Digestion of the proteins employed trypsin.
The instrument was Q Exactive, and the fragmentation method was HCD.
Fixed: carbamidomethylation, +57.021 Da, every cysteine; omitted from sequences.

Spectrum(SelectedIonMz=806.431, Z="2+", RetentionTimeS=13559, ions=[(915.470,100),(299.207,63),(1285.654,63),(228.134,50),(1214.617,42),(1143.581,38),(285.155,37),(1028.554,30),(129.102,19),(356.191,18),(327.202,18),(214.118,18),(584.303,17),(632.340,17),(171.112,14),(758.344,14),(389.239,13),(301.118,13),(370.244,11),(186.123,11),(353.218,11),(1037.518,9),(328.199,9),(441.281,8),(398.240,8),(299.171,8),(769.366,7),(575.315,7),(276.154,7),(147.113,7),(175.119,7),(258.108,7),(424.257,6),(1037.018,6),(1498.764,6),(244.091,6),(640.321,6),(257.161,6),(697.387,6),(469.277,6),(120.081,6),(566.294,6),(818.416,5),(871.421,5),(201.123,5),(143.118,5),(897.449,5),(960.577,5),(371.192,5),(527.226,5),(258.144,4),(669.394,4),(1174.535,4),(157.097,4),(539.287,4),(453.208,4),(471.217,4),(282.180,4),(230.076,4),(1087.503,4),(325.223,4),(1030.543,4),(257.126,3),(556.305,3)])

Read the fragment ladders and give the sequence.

A neutral mass of 1610.847 Da follows from the precursor at m/z 806.431 with charge 2+.

y series read C-terminus first; origin at water plus a proton (19.018):
y1 147.113: +128.095 = K
y2 276.154: +129.041 = E
y3 389.239: +113.085 = L/I
y4 575.315: +186.076 = W
y5 632.340: +57.025 = G
y6 818.416: +186.076 = W
y7 915.470: +97.054 = P
y8 1028.554: +113.084 = L/I
y9 1143.581: +115.027 = D
y10 1214.617: +71.036 = A
y11 1285.654: +71.037 = A
y 1498.764: +213.110 = a gap (could be G + R, or N + V, in either order)
How far from the last y ion to MH+? 113.09 = L/I

b series, reading in from the N-terminus, initial value a proton (1.007):
b2 171.112: +170.105 = a gap (could be A + V, or G + L/I, in either order)
b3 228.134: +57.022 = G
b4 327.202: +99.068 = V
b5 398.240: +71.038 = A
b6 469.277: +71.037 = A
b7 584.303: +115.026 = D
b8 697.387: +113.084 = L/I

Joining the ladders at b 171.112 and y 1498.764: 57.01 = G

The peptide matched here is IGGVAADLPWGWLEK; its mass is calculated as 1610.846 Da. Caveat: nothing in these steps tells L from I.

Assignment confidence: confident, 99%
Fragment matches:
* 129.10 = y1-H2O+
* 143.12 = a2+
* 147.11 = y1+
* 157.10 = int. GV
* 171.11 = b2+
* 214.12 = int. GGV
* 228.13 = b3+
* 258.11 = int. AAD
* 258.14 = y2-H2O+
* 276.15 = y2+
* 285.16 = int. GGVA
* 299.17 = int. GVAA
* 299.21 = a4+
* 327.20 = b4+
* 370.24 = a5+
* 371.19 = int. AADL
* 389.24 = y3+
* 398.24 = b5+
* 441.28 = a6+
* 469.28 = b6+
* 556.31 = a7+
* 566.29 = b7-H2O+
* 575.32 = y4+
* 584.30 = b7+
* 632.34 = y5+
* 640.32 = int. PWGWL
* 669.39 = a8+
* 697.39 = b8+
* 769.37 = int. PWGWLE
* 818.42 = y6+
* 915.47 = y7+
* 1028.55 = y8+
* 1143.58 = y9+
* 1214.62 = y10+
* 1285.65 = y11+
* 1498.76 = y14+